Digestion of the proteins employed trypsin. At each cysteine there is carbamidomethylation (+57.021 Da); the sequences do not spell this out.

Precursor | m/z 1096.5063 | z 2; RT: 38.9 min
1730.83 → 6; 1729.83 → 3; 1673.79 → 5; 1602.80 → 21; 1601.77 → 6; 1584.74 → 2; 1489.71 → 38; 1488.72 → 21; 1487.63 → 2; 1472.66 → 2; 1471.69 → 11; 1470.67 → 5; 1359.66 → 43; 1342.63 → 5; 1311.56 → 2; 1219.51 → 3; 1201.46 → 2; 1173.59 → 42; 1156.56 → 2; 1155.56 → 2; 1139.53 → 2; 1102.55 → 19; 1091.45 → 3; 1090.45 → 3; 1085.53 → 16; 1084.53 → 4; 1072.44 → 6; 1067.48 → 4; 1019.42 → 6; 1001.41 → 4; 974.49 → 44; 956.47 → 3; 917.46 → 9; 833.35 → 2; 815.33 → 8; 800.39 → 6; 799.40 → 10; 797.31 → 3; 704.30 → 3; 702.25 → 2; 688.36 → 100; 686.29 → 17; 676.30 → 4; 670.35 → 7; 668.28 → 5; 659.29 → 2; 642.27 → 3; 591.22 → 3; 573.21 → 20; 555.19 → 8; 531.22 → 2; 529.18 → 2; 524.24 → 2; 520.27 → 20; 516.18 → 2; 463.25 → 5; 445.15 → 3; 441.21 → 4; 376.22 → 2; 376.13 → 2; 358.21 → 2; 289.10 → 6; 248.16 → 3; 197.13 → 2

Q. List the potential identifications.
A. GTGSCGAIEWAQGTQPAGSQTK
Estimated probability: 98%

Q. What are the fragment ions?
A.
248.16	y2
289.10	int. CGA
358.21	y3-H2O
376.13	int. SCGA
376.22	y3
441.21	int. PAGSQ
445.15	b5-H2O
463.25	y4
520.27	y5
573.21	b7-H2O
591.22	b7
670.35	y7-H2O
686.29	b8-H2O
688.36	y7
704.30	b8
799.40	y8-NH3
815.33	b9-H2O
833.35	b9
917.46	y9
956.47	y10-H2O
974.49	y10
1001.41	b10-H2O
1019.42	b10
1072.44	b11-H2O
1084.53	y11-H2O
1085.53	y11-NH3
1090.45	b11
1091.45	b11 isotope
1102.55	y11
1155.56	y12-H2O
1156.56	y12-NH3
1173.59	y12
1342.63	y13-NH3
1359.66	y13
1470.67	y14-H2O
1471.69	y14-NH3
1487.63	b15-NH3
1488.72	y14
1584.74	y15-NH3
1601.77	y15
1729.83	y17
1730.83	y17 isotope

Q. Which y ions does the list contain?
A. y2, y3, y4, y5, y7, y9, y10, y11, y12, y13, y14, y15 and y17.

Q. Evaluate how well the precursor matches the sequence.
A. The m/z calculates to 1096.5055, so the error is +0.8 ppm.